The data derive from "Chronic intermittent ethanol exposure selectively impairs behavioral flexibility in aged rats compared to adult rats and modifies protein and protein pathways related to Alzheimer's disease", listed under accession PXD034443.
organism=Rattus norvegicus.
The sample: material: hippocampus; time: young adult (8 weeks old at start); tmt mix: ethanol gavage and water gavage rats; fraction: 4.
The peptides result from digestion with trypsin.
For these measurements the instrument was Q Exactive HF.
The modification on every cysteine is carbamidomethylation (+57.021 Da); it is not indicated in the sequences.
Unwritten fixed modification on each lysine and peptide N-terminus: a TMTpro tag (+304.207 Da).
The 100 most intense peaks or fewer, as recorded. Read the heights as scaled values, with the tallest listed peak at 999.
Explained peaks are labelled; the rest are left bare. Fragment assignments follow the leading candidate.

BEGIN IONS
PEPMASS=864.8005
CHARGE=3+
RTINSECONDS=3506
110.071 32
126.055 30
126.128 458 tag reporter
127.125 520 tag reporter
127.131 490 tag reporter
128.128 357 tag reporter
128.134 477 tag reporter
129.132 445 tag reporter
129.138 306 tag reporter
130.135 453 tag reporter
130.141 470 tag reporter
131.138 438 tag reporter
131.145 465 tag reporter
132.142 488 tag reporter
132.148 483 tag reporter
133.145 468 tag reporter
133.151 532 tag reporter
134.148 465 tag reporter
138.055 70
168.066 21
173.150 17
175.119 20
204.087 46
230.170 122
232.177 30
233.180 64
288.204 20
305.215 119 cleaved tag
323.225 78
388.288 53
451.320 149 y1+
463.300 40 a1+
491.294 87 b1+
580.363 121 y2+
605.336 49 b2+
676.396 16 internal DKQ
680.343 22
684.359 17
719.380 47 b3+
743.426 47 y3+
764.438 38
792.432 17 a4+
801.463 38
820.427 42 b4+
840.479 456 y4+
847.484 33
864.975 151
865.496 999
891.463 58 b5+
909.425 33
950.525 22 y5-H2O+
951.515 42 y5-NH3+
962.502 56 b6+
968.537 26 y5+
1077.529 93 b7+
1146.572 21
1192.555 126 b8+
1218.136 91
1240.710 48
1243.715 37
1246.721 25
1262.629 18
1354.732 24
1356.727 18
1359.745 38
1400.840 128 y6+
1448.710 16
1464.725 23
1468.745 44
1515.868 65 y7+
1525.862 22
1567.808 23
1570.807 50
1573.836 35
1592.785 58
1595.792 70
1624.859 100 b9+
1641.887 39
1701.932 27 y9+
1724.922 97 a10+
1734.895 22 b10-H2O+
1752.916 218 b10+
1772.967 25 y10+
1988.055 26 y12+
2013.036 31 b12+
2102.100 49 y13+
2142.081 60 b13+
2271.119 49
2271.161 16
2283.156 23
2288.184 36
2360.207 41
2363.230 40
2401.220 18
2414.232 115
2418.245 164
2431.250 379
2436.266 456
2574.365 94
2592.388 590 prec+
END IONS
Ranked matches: {"WNNTAADDKQPYEK": "99%"}
Elemental formula: C97[13C]21H181N23[15N]6O35
Monoisotopic mass: 2591.3802 Da
Mass error: -0.2 ppm
Explained intensity: 72%
Backbone bonds with an ion: 13 of 13
Neutral mass: 2591.380 Da
Cleavage: one end was not made by the enzyme
Order not fixed by the main ion series: none